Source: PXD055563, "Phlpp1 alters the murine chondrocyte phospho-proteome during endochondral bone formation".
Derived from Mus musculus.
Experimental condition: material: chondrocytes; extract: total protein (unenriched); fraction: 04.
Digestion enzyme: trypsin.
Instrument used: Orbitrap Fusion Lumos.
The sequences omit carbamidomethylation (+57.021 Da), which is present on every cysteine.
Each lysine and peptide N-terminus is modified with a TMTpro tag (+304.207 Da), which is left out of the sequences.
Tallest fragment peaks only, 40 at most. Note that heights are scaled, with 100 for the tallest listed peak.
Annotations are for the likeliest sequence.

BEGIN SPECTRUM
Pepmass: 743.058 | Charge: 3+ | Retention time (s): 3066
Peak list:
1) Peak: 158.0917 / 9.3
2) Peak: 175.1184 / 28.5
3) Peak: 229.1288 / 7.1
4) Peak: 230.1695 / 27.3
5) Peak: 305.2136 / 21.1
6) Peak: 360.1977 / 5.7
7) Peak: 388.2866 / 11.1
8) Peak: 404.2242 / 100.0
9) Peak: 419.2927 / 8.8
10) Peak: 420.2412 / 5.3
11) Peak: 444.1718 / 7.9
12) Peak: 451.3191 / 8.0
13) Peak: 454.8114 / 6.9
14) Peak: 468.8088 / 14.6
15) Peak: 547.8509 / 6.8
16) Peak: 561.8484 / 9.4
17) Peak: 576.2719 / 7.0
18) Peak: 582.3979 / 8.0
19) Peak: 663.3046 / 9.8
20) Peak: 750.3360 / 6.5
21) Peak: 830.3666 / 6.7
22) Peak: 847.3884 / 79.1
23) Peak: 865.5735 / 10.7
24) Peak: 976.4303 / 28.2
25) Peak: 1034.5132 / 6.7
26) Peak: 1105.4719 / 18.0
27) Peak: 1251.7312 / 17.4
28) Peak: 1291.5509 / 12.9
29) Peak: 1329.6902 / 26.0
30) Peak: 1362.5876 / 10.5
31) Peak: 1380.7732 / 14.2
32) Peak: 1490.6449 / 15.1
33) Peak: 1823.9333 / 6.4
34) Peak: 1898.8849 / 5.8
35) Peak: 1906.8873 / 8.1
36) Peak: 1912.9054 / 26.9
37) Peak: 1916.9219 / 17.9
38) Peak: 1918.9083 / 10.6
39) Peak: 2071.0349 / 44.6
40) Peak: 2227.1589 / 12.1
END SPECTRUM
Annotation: y1 at 175.1184; y4 at 404.2242; y6 at 576.2719; y7 at 663.3046; y8 at 750.3360; y9 at 847.3884; y10 at 976.4303; y11 at 1105.4719; y12 at 1291.5509; y13 at 1362.5876; y15 at 1490.6449; b3 at 865.5735; b4^2 at 468.8088; b5^2 at 561.8484; b6 at 1251.7312; b7 at 1380.7732; b12 at 1823.9333; y1-NH3 at 158.0917; y2-NH3 at 229.1288; y9-NH3 at 830.3666; parent at 2227.1589; internal PSSGN(+0.98) at 444.1718; intact tag at 305.2136
Ranking: {"KGAAWEEPSSGN(+0.98)GTAR": "99%"}
Explained intensity: 66%; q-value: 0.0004; Protein match: Protein RCC2 (Rcc2, Q8BK67); Position in protein: 5-20; Protein's organism: Mus musculus; Order not shown by the fragments: G2-A3, G11-N12, G13-A15